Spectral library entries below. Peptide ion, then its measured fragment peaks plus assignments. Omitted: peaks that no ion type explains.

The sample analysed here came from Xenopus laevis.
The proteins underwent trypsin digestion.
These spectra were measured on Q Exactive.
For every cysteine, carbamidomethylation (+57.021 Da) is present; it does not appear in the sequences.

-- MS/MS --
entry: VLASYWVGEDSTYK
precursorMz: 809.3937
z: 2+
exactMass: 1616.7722
Peak	MZ	height	Annotation
1	129.102	6815	y1-H2O
2	130.086	1671	y1-NH3
3	136.076	9999	Y immonium
4	147.113	2197	y1
5	159.092	2412	W immonium
6	185.165	6689	a2
7	213.160	5309	b2
8	310.175	1040	y2
9	498.256	1104	y4
10	799.341	2389	y7
11	898.414	1468	y8
12	1084.498	1030	y9
Posterior probability: 0.99

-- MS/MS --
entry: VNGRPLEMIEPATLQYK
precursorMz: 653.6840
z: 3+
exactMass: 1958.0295
Peak	MZ	height	Annotation
1	136.075	5004	Y immonium
2	147.112	1621	y1
3	252.133	1720	internal PAT-H2O
4	268.164	1512	internal ATL-H2O
5	270.145	1615	internal PAT
6	286.176	860	internal ATL
7	310.175	1732	y2
8	340.183	1406	internal PLE
9	343.197	763	internal TLQ
10	410.729	864	y7 2+
11	420.225	1544	y3-H2O
12	421.208	1334	y3-NH3
13	427.240	1457	b4
14	438.237	850	y3
15	551.316	1562	y4
16	766.417	7787	b7
17	820.452	8603	y7
18	869.468	1664	a8
19	897.463	9999	b8
Posterior probability: 0.99

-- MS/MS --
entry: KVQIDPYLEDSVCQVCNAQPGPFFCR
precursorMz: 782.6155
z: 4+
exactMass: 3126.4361
Peak	MZ	height	Annotation
1	215.139	303	internal LE-CO
2	217.134	423	internal PF-CO
3	226.118	293	internal QP
4	228.135	420	internal VQ
5	233.129	591	internal PY-CO
6	242.150	349	internal QI
7	243.133	568	internal LE
8	245.129	255	internal PF
9	260.106	434	internal VC
10	261.124	576	internal PY
11	275.081	920	internal CN
12	289.097	1444	internal CQ
13	318.123	232	y2-NH3
14	335.149	437	y2
15	346.118	1119	internal CNA
16	356.229	288	b3
17	357.178	319	internal QID
18	363.672	482	y5 2+
19	374.207	326	internal PYL
20	376.151	475	internal DPY
21	388.164	1076	internal VCQ
22	399.203	245	internal PGPF
23	440.711	576	y7 2+
24	445.186	438	internal VCNA
25	469.315	590	b4
26	474.175	305	internal CNAQ
27	482.219	1031	y3
28	489.235	334	internal IDPY
29	503.253	265	internal PYLE
30	546.271	256	internal PGPFF
31	566.330	414	b5-H2O
32	584.341	1540	b5
33	618.278	671	internal PYLED
34	629.284	673	y4
35	681.396	322	b6
36	726.339	1532	y5
37	844.456	2678	b7
38	863.387	524	y7-NH3
39	880.413	9999	y7
40	957.539	1150	b8
41	991.448	508	y8-NH3
42	1008.473	352	y8
43	1079.507	260	y9
44	1086.590	314	b9
45	1193.548	252	y10
46	1270.634	460	b11-H2O
47	1353.576	312	y11
48	1387.702	264	b12
Posterior probability: 0.99